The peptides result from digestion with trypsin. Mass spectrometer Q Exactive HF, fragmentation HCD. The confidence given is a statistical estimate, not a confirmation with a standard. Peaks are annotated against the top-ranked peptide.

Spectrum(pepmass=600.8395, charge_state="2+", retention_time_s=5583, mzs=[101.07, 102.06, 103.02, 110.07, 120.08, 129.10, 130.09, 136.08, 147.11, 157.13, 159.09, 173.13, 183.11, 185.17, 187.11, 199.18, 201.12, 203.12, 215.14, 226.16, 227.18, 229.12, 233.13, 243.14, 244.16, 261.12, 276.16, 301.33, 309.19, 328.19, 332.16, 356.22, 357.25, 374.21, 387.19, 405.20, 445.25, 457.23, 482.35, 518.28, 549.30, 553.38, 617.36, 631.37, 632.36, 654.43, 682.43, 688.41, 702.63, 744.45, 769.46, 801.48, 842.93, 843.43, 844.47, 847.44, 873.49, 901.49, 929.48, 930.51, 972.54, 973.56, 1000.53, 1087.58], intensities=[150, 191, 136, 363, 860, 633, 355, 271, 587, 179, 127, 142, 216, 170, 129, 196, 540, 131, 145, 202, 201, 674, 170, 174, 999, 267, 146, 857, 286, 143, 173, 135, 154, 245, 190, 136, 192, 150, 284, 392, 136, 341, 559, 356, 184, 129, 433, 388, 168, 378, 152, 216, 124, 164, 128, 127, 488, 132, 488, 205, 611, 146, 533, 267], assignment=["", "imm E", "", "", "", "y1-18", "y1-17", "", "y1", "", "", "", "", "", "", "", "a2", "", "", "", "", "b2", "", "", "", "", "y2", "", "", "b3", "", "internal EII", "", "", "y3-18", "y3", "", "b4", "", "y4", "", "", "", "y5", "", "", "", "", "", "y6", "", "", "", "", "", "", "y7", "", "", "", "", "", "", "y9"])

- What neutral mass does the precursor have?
  M = (m/z − 1.00728) × 2 = 1199.664 Da.

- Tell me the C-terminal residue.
  K, that is, lysine.

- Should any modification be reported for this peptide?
  No, none to report.

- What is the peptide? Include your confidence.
  - LDVEIILEEK	0.99
Likely also present: RLLVAESCGALAPYLPK, charge 3, m/z 601.01; its peaks: y2 244.16, y3 357.25, b4 482.35, b5 553.38, y5 617.36, b6 682.43, y6 688.41, b7 769.46, y7 801.48, b9 929.48, b10 1000.53